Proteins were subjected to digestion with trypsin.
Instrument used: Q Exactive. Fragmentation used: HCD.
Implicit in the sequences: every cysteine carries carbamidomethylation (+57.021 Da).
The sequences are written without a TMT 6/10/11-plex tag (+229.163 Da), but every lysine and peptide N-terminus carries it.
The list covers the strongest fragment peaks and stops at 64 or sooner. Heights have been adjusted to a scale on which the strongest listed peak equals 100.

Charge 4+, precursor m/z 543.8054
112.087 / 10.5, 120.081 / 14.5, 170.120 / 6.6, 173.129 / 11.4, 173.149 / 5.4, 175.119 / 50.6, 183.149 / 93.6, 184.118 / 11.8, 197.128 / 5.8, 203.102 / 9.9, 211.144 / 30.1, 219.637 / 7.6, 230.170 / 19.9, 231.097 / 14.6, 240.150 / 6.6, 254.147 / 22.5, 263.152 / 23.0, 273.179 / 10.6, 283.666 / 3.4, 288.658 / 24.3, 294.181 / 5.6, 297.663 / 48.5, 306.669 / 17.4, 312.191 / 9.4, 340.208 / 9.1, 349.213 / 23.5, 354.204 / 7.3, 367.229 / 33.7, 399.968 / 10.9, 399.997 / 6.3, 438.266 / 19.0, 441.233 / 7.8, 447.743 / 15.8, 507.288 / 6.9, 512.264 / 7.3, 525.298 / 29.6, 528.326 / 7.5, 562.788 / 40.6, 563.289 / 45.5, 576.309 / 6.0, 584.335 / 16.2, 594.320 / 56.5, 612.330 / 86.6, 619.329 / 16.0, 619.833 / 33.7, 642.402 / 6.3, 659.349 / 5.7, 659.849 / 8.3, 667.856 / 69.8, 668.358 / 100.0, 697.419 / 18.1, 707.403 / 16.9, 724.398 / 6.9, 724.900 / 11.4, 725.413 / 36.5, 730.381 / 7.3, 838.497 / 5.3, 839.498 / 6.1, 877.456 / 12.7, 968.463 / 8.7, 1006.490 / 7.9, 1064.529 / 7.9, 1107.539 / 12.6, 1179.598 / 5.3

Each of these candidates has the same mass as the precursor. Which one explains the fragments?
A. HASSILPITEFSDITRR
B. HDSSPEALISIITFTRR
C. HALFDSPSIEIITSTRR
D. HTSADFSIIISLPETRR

Candidate A: HASSILPITEFSDITRR. Match counts for b and y ions: 18 for A, 4 for B, 5 for C and 3 for D.

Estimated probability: 99%
Peak annotations: immonium R-NH3 = 112.087 | immonium F = 120.081 | y1 = 175.119 | internal-LP-CO = 183.149 | b1++ = 184.118 | internal-TE-CO = 203.102 | internal-LP = 211.144 | b2++ = 219.637 | whole tag = 230.170 | internal-TE = 231.097 | b3-H2O++ = 254.147 | b3++ = 263.152 | y4++ = 273.179 | internal-PIT-H2O = 294.181 | b4-H2O++ = 297.663 | b4++ = 306.669 | internal-PIT = 312.191 | b5-H2O++ = 354.204 | b1 = 367.229 | b2 = 438.266 | internal-PITE = 441.233 | y7++ = 447.743 | b3-H2O = 507.288 | y8++ = 512.264 | b3 = 525.298 | y4-NH3 = 528.326 | y9++ = 562.788 | y9++ iso1 = 563.289 | a4 = 584.335 | b4-H2O = 594.320 | b4 = 612.330 | y10++ = 619.329 | y11-NH3++ = 659.349 | y11-NH3++ iso1 = 659.849 | y11++ = 667.856 | y11++ iso1 = 668.358 | a5 = 697.419 | b5-H2O = 707.403 | y12++ = 724.398 | y12++ iso1 = 724.900 | b5 = 725.413 | y6-NH3 = 730.381 | b6 = 838.497 | y7-NH3 = 877.456 | y8-NH3 = 1006.490 | y9-NH3 = 1107.539